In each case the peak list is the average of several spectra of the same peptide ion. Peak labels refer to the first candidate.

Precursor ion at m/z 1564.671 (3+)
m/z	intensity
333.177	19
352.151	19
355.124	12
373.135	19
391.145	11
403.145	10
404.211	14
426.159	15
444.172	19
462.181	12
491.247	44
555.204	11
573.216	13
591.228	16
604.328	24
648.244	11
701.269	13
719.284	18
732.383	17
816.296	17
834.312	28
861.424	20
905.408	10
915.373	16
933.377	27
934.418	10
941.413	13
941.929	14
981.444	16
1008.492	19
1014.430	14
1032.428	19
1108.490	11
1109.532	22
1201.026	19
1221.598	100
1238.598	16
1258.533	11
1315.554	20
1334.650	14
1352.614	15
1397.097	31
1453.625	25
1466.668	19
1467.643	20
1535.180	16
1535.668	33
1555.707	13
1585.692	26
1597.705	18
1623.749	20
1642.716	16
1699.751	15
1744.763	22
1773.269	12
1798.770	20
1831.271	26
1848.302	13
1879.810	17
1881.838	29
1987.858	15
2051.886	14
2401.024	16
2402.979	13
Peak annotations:
y(3) +DAK: 333.177
y(4) +A: 404.211
y(5) +S: 491.247
y(6) +L: 604.328
y(7) +Q: 732.383
y(8) +E: 861.424
y(9) +F: 1008.492
y(10) +T: 1109.532
y(11) +E: 1238.598
y(12) +N: 1352.614
y(13) +N: 1466.668
y(14) +M: 1597.705
y(15) +F: 1744.763
y(16) +H: 1881.838
y(16) 2+: 941.413
y(20): 2401.024
y(20) 2+: 1201.026
y(21) 2+ +D: 1258.533
y(22) 2+ +N: 1315.554
y(23) 2+ +Y: 1397.097
y(24) 2+ +L: 1453.625
y(25) 2+ +Y: 1535.180
y(26) 2+ +T: 1585.692
y(28) 2+ +N[Deamidated]L: 1699.751
y(29) 2+ +M[Oxidation]: 1773.269
y(40) 3+: 1535.668
b(4): 391.145
b(5) +A: 462.181
b(6) +E: 591.228
b(7) +G: 648.244
b(8) +A: 719.284
b(9) +D: 834.312
b(10) +V: 933.377
b(11) +V: 1032.428
y(12)-H2O: 1334.650
b(4)-H2O: 373.135
b(5)-H2O: 444.172
b(6)-H2O: 573.216
b(8)-H2O: 701.269
b(9)-H2O: 816.296
b(10)-H2O: 915.373
b(11)-H2O: 1014.430
int(DSAE): 403.145
y(16) 2+ isotope: 941.929
What it could be:
* STDSAEGADVVDM[Oxidation]N[Deamidated]LTYLYNDGEFWHFMNNETFEQLSADAK	0.98
PTMs: oxidation on M13 and deamidation on N14
Calculated mass: 4690.9904 Da
Matched intensity: 68%
Cleavages seen: 32 of 40
Organism: Escherichia coli

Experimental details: Derived from Escherichia coli. Ions fragmented via HCD.